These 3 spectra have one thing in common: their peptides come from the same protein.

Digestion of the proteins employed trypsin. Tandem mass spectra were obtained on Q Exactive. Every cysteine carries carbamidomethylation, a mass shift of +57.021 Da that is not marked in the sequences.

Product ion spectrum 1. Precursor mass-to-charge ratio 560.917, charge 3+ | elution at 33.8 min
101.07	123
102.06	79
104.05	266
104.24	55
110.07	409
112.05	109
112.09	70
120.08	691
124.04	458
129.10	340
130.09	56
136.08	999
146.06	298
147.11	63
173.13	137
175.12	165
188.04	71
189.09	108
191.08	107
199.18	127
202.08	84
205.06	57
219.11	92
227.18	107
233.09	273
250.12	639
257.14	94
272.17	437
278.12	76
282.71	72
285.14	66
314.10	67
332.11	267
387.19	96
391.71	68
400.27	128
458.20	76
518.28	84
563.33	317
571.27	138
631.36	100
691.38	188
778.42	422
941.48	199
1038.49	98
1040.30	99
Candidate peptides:
#1 NYMSEDYSQYKPR	0.99
Annotated peaks:
imm Y	136.08
a2	250.12
y2	272.17
y6	778.42
y4	563.33
int SED	332.11
imm M	104.05
y7	941.48
y5	691.38
y1	175.12
y3	400.27
imm Q	101.07
y8-18	1038.49
imm E	102.06
b2	278.12
imm R-17	112.09
int SED-18	314.10

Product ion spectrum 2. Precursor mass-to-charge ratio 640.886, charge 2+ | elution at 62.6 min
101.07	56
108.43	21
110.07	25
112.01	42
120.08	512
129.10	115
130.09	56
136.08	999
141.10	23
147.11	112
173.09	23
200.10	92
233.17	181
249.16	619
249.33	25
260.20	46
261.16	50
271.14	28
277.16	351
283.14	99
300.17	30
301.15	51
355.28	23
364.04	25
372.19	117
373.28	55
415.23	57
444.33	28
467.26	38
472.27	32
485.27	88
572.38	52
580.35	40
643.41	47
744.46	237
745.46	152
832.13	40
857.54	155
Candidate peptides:
#1 LYFLTAQALLK	0.99
Annotated peaks:
imm Y	136.08
a2	249.16
imm F	120.08
b2	277.16
y7	744.46
int FL-28	233.17
y8	857.54
int TAQA	372.19
y1-18	129.10
y1	147.11
int AQ	200.10
y1-17	130.09
imm Q	101.07
y3	373.28
y5	572.38
int TAQ	301.15
int FL	261.16
y6	643.41
y2	260.20
y4	444.33
int AQA	271.14
int TA	173.09

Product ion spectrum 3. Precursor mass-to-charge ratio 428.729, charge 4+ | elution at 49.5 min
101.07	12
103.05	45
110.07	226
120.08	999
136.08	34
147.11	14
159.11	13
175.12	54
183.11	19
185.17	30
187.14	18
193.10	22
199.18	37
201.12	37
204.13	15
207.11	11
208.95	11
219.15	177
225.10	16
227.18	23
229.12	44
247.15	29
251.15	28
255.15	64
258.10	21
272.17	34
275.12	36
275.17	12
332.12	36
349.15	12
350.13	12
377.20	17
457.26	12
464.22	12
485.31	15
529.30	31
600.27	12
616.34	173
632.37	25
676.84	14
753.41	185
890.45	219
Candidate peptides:
#1 FVLDSFIHHSVSAPR	0.99
Annotated peaks:
imm F	120.08
imm H	110.07
y8	890.45
y7	753.41
a2	219.15
y6	616.34
y2-17	255.15
y1	175.12
int LD	229.12
int LD-28	201.12
int HH	275.12
int DSF-18	332.12
y2	272.17
y5	529.30
b2	247.15
int IH	251.15
y7^2+	377.20
int HS	225.10
y12^2+	676.84
int DSF	350.13
y4-17^2+	207.11

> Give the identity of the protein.
Lipoprotein (TPE_1915, S6A8T5, Treponema pedis).

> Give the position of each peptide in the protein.
LYFLTAQALLK (362-372), NYMSEDYSQYKPR (432-444), FVLDSFIHHSVSAPR (606-620).

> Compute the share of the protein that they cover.
Covered: 39 of 954 residues = 4%.